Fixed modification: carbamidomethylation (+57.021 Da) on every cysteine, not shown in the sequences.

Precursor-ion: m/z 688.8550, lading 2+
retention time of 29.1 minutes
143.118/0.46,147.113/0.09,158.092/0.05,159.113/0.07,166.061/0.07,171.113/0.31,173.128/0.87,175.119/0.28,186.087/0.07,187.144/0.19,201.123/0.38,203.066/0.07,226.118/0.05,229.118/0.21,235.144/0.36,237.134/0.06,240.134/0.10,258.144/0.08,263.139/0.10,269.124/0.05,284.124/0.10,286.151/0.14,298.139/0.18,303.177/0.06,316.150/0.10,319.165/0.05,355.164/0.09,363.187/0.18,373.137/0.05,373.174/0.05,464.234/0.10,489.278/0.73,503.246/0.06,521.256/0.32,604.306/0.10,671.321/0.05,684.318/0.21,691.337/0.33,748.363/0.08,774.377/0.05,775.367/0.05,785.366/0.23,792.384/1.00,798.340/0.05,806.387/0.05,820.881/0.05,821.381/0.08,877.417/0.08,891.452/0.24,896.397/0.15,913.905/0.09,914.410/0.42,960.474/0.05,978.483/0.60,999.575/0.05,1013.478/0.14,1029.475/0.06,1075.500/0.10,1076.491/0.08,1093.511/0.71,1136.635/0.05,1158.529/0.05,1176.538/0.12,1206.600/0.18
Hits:
#1 AVIDSVTSDSVQR	0.99
PTMs: none
Theoretical neutral mass: 1375.6943 Da
Precursor error: +0.8 ppm
Explained intensity: 63%
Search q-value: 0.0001
From protein: Branched-chain-amino-acid aminotransferase TOXF (MMYC01_201714, A0A175WEH8)
Organism: Madurella mycetomatis
Peak assignments:
143.118: a2
158.092: y1-17
171.113: b2
173.128: VT-28 internal
175.119: y1
201.123: VT internal
203.066: DS internal
229.118: ID internal
286.151: y2-17
298.139: IDS-18 internal
303.177: y2
316.150: IDS internal
489.278: y4
604.306: y5
691.337: y6
774.377: y7-18
792.384: y7
891.452: y8
960.474: y9-18
978.483: y9
1075.500: y10-18
1076.491: y10-17
1093.511: y10
1206.600: y11

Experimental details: Taxonomy: Madurella mycetomatis. Conditions of this sample: strain: MM55; material: mycelia; treatment: iron limitation; time: 7 days; medium: iron-deplete yeast nitrogen base with glucose and glutamine, pH 6.5; extract: SDS lysate, FASP tryptic digest. The protein sample was treated with trypsin for digestion. Precursors were fragmented using HCD; instrument: Q Exactive.